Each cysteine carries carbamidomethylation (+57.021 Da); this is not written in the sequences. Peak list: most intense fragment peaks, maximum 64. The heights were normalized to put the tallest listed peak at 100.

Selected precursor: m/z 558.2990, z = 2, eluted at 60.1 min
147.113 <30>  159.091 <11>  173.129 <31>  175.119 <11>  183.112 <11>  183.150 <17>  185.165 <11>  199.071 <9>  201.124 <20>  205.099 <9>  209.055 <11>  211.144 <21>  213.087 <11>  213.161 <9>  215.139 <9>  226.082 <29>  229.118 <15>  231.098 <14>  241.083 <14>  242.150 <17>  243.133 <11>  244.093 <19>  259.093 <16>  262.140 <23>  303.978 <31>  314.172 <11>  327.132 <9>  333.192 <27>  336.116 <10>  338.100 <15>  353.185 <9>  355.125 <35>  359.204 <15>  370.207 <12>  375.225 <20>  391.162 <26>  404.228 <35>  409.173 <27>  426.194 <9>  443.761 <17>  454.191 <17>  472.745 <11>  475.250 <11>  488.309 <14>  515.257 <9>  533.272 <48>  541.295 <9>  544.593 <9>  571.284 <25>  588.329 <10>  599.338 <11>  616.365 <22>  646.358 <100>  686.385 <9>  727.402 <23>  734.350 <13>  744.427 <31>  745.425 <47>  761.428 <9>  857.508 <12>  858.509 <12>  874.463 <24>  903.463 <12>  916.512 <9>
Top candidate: EEIQQLLDK
Probability correct: 99%
Runners-up: -
Calculated monoisotopic mass: 1114.5870 Da | Mass error: -3.2 ppm | Share of listed intensity explained: 21% | Cleavages seen: 7 of 8 | Protein's organism: Bos taurus | Observed mass: 1114.583 Da | Residues the ladder does not order: none
Ions assigned:
147.113 <30>[y1]  159.091 <11>[n/a]  173.129 <31>[n/a]  175.119 <11>[n/a]  183.112 <11>[n/a]  183.150 <17>[n/a]  185.165 <11>[n/a]  199.071 <9>[n/a]  201.124 <20>[n/a]  205.099 <9>[n/a]  209.055 <11>[n/a]  211.144 <21>[n/a]  213.087 <11>[n/a]  213.161 <9>[n/a]  215.139 <9>[n/a]  226.082 <29>[n/a]  229.118 <15>[n/a]  231.098 <14>[a2]  241.083 <14>[b2-18]  242.150 <17>[n/a]  243.133 <11>[n/a]  244.093 <19>[n/a]  259.093 <16>[b2]  262.140 <23>[y2]  303.978 <31>[n/a]  314.172 <11>[n/a]  327.132 <9>[n/a]  333.192 <27>[n/a]  336.116 <10>[n/a]  338.100 <15>[n/a]  353.185 <9>[n/a]  355.125 <35>[n/a]  359.204 <15>[n/a]  370.207 <12>[n/a]  375.225 <20>[y3]  391.162 <26>[n/a]  404.228 <35>[n/a]  409.173 <27>[n/a]  426.194 <9>[n/a]  443.761 <17>[n/a]  454.191 <17>[n/a]  472.745 <11>[n/a]  475.250 <11>[n/a]  488.309 <14>[y4]  515.257 <9>[n/a]  533.272 <48>[n/a]  541.295 <9>[n/a]  544.593 <9>[n/a]  571.284 <25>[n/a]  588.329 <10>[n/a]  599.338 <11>[y5-17]  616.365 <22>[y5]  646.358 <100>[n/a]  686.385 <9>[n/a]  727.402 <23>[y6-17]  734.350 <13>[n/a]  744.427 <31>[y6]  745.425 <47>[n/a]  761.428 <9>[n/a]  857.508 <12>[y7]  858.509 <12>[y7 isotope]  874.463 <24>[n/a]  903.463 <12>[n/a]  916.512 <9>[n/a]
Another precursor seems to contribute: ENEVLEAWK, charge 2, m/z 559.28; its peaks: 244.093 [b2] | 333.192 [y2] | 404.228 [y3] | 533.272 [y4] | 646.358 [y5] | 745.425 [y6] | 874.463 [y7]

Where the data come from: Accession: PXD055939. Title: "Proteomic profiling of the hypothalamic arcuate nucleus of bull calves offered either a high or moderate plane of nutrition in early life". The sample was taken from Bos taurus. Conditions of this sample: material: hypothalamic arcuate nucleus. Proteolysis was carried out with trypsin. Spectra from Q Exactive HF, fragmentation method HCD.